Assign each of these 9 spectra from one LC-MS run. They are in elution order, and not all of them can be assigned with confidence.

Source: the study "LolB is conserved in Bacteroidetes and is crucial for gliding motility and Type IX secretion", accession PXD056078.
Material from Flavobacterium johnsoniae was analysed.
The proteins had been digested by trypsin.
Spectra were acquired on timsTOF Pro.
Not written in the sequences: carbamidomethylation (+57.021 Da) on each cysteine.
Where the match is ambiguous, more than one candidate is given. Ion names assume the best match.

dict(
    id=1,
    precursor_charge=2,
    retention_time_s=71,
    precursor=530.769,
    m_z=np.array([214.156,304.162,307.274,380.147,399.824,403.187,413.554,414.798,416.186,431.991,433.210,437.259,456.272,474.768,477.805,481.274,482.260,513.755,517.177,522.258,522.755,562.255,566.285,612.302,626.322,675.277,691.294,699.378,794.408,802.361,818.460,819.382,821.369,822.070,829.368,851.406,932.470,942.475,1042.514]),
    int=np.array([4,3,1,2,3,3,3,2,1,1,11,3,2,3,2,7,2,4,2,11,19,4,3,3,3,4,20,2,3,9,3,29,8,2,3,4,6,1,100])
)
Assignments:
a2: 214.156
y2: 304.162
y3: 433.210
b4-H2O: 481.274
b4-NH3: 482.260
internal EEEE: 517.177
precursor-NH3++: 522.258
y4: 562.255
y5: 691.294
y6-NH3: 802.361
y6: 819.382
y7: 932.470
Candidate: QLKEEEER - almost certain, 99%
Calculated monoisotopic mass: 1059.5197 Da
Intensity explained: 36%
Taxon: Flavobacterium johnsoniae
Observed mass: 1059.523 Da

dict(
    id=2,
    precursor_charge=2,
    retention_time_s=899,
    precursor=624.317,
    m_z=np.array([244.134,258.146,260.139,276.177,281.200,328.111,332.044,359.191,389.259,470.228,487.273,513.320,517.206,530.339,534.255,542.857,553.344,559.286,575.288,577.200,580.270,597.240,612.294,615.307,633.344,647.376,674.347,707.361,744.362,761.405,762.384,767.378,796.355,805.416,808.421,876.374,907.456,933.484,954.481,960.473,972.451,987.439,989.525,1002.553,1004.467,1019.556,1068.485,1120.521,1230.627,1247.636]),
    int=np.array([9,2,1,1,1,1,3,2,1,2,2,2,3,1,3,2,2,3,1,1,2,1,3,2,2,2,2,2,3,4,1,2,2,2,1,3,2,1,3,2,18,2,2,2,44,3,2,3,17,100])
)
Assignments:
y3: 359.191
b3: 389.259
y4-NH3: 470.228
precursor-H2O++: 615.307
b6-NH3: 744.362
y8: 972.451
b8-NH3: 987.439
b8: 1004.467
Candidate: KFLNEEQDPK - highly likely, 90%
Calculated monoisotopic mass: 1246.6194 Da
Intensity explained: 27%
Observed mass: 1246.619 Da

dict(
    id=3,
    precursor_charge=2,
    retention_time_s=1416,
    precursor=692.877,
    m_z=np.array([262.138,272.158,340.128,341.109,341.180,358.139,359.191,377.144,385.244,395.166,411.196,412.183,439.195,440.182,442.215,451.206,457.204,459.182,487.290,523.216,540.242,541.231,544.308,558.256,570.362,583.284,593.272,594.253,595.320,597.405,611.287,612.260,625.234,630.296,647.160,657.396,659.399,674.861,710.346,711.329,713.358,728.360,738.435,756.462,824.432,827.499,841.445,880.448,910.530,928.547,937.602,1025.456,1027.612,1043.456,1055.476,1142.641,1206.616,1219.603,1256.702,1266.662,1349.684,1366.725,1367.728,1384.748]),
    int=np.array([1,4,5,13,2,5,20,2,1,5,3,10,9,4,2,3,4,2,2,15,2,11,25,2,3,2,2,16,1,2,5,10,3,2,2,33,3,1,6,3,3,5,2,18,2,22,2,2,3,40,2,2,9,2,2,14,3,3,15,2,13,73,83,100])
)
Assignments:
y2: 262.138
b3-H2O: 340.128
b3-NH3: 341.109
y3-H2O: 341.180
b3: 358.139
y3: 359.191
internal TAVL: 385.244
b4-H2O: 439.195
b4-NH3: 440.182
b4: 457.204
y4: 487.290
b5-H2O: 540.242
b5-NH3: 541.231
y5: 544.308
b5: 558.256
b6-H2O: 611.287
b6-NH3: 612.260
y6: 657.396
b7-H2O: 710.346
b7-NH3: 711.329
b7: 728.360
y7: 756.462
y8: 827.499
b8: 841.445
b9-H2O: 880.448
y9-H2O: 910.530
y9: 928.547
y10: 1027.612
y11: 1142.641
y12: 1256.702
precursor: 1384.748
Candidate: QNDVTAVLGKPDK - almost certain, 99%
Calculated monoisotopic mass: 1383.7358 Da
Intensity explained: 59%
Observed mass: 1383.739 Da

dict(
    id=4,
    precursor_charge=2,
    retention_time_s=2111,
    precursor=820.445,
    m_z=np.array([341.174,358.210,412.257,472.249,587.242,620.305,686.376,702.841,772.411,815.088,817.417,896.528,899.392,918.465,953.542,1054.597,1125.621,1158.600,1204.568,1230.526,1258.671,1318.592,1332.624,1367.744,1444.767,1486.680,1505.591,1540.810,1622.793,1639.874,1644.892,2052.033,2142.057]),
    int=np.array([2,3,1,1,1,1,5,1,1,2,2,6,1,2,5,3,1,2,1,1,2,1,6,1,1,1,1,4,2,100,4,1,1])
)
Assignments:
y10: 1158.600
y13: 1540.810
precursor: 1639.874
Candidate: VPWVDDKGEIIVNR - about even, 60%
Observed mass: 1638.875 Da
Apparently also in the isolation window: IGQLNQYTGDNQATGPITINPNK, 3+, precursor 819.75. Ions: y3 358.210, b4 412.257, y4 472.249, b7 817.417, b8 918.465, y9 953.542, y11 1125.621, b12 1332.624

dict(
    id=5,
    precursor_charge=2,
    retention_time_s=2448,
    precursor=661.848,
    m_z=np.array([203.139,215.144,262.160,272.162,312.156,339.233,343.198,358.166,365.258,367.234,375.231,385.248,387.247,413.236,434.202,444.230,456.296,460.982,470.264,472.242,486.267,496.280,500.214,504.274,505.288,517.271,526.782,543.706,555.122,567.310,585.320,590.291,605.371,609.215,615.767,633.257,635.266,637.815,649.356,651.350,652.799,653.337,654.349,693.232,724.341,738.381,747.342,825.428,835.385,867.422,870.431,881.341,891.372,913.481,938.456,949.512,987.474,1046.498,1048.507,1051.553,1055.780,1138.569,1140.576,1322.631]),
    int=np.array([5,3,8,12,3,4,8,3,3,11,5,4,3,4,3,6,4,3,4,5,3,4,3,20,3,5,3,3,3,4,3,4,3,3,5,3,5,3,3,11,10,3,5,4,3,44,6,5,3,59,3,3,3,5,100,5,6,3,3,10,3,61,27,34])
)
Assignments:
b3: 272.162
b4-H2O: 367.234
y3: 375.231
b4: 385.248
y4-H2O: 486.267
y4: 504.274
y9-H2O++: 517.271
b6-H2O: 567.310
b6: 585.320
y5: 651.350
precursor-NH3++: 653.337
b7-H2O: 654.349
y6: 738.381
y7: 867.422
y8: 938.456
y9: 1051.553
y10: 1138.569
Candidate: AISIAESFEISR - almost certain, 99%
Calculated monoisotopic mass: 1321.6878 Da
Intensity explained: 60%
Taxon: Flavobacterium johnsoniae
Observed mass: 1321.681 Da

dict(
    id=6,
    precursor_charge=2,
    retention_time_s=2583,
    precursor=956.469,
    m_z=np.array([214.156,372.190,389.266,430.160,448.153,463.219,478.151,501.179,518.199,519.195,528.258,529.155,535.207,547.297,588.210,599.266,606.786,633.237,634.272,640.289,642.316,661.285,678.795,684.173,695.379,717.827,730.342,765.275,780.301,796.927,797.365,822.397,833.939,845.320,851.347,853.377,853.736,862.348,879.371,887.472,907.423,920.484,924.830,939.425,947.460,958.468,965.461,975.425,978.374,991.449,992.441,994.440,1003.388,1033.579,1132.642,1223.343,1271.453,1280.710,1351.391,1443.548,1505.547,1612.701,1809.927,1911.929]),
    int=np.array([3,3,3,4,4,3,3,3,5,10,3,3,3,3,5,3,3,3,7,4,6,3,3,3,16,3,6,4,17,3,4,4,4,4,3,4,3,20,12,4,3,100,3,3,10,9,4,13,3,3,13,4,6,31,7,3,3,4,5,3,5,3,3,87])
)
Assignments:
b4: 448.153
b5-H2O: 501.179
b5: 519.195
b6: 633.237
y6: 695.379
b7: 780.301
y16++: 833.939
b8-NH3: 862.348
b8: 879.371
y9: 920.484
precursor-H2O++: 947.460
b9-NH3: 975.425
b9: 992.441
y10: 1033.579
y11: 1132.642
precursor: 1911.929
Candidate: NMSDANFVLPGAGSYQIK - highly likely, 90%
Calculated monoisotopic mass: 1910.9196 Da
Intensity explained: 66%
Taxon: Flavobacterium johnsoniae
Observed mass: 1910.923 Da

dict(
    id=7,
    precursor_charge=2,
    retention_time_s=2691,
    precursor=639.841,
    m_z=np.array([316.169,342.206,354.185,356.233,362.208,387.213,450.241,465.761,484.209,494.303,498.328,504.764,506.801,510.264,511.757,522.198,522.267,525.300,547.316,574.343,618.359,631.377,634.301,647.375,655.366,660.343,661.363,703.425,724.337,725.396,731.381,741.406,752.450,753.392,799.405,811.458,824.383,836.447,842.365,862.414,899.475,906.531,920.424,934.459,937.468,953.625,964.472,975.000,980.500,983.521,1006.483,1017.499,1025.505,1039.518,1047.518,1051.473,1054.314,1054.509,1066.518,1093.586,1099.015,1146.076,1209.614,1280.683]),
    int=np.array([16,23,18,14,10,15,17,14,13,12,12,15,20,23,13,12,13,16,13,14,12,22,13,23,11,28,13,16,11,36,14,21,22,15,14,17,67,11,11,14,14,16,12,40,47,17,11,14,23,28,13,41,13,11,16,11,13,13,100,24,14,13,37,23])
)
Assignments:
b3: 342.206
y3: 362.208
y6: 824.383
b7-H2O: 899.475
y7: 937.468
y8: 1066.518
Candidate: IVELWEFTNK - highly likely, 90%
Calculated monoisotopic mass: 1277.6656 Da
Intensity explained: 21%
Taxon: Flavobacterium johnsoniae
Observed mass: 1277.667 Da
Apparently also in the isolation window: LALDLEIATYR, 2+, precursor 639.36. Ions: y4 510.264, b6 655.366, y8 980.500, y9 1093.586

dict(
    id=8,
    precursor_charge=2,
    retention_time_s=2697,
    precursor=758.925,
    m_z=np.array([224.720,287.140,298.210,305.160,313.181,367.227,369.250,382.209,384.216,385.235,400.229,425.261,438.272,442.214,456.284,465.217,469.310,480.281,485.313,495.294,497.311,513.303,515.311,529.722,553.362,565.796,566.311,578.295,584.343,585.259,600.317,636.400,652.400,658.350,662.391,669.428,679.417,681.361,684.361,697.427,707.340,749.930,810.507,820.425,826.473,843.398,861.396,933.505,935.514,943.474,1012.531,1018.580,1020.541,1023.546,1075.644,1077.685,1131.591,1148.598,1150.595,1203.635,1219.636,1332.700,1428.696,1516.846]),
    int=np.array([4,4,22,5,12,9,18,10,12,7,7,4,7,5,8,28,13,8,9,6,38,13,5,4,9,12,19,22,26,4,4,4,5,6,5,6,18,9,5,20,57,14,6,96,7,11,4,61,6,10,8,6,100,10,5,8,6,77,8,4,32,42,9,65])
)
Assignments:
b3: 298.210
b4: 369.250
y4: 465.217
a5: 469.310
b5-NH3: 480.281
b5: 497.311
y10-H2O++: 565.796
y5: 578.295
b6: 584.343
y12-NH3++: 658.350
a7: 669.428
b7-H2O: 679.417
b7: 697.427
y6: 707.340
precursor-H2O++: 749.930
b8: 810.507
y7: 820.425
y8: 933.505
y9: 1020.541
y10-NH3: 1131.591
y10: 1148.598
y11: 1219.636
y12: 1332.700
precursor: 1516.846
Candidate: IALAQSIIEICSAK - almost certain, 99%
Calculated monoisotopic mass: 1515.8331 Da
Intensity explained: 73%
Taxon: Flavobacterium johnsoniae
Observed mass: 1515.835 Da

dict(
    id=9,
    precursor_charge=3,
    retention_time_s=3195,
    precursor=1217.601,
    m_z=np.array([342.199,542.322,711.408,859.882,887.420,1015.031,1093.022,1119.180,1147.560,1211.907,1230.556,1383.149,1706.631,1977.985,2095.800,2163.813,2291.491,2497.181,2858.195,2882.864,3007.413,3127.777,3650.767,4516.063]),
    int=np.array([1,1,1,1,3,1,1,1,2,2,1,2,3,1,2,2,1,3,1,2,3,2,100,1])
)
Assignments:
b3: 342.199
b5: 542.322
b8: 887.420
precursor-NH3+++: 1211.907
b23: 2497.181
precursor: 3650.767
Candidate: VLEVTTDEPGIQFYSGNFLDGTLPTPNGGTFAHR - about even, 60%
Observed mass: 3649.781 Da